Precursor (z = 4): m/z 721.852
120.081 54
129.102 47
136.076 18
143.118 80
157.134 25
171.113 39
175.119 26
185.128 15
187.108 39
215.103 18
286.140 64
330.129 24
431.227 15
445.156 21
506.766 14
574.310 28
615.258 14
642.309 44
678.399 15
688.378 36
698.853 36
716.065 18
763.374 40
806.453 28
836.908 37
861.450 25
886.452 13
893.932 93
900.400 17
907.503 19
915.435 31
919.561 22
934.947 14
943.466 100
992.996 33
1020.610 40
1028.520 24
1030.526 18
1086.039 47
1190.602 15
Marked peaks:
175.119  y1 +R
574.310  y4 +YVH
915.435  y7 +PED
642.309  y10(2+) +PRD
698.853  y11(2+) +L
763.374  y12(2+) +E
836.908  y13(2+) +F
893.932  y14(2+) +N
943.466  y15(2+) +V
992.996  y16(2+) +V
1028.520  y17(2+) +A
1086.039  y18(2+) +D
171.113  b2 +GL
286.140  b3 +D
615.258  b6 +VDD
900.400  b9 +VDA
934.947  y15-NH3(2+)
143.118  a2
187.108  internal DV-CO
215.103  internal DV
330.129  internal DVD
445.156  internal DVDD
120.081  immonium F
136.076  immonium Y
Best match: GLDVDDVDAVVNFELPRDPEDYVHR
Assignment confidence: firm
Competing matches: nothing close
Modified residues: none
Backbone bonds with an ion: 15 of 24
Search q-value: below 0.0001
Observed mass: 2883.379 Da
Order not fixed by the main ion series: G1-L2, V4-D6, P16-D18, P19-D21, Y22-H24

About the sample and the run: The sample was obtained from Akkermansia muciniphila ATCC BAA-835. Conditions of this sample: strain: MucT (ATCC BAA-835); material: cells; medium: basal medium; treatment: vehicle control; time: 21 h. Proteolytic enzyme: trypsin. Spectra were recorded on Orbitrap Exploris 480 using HCD fragmentation.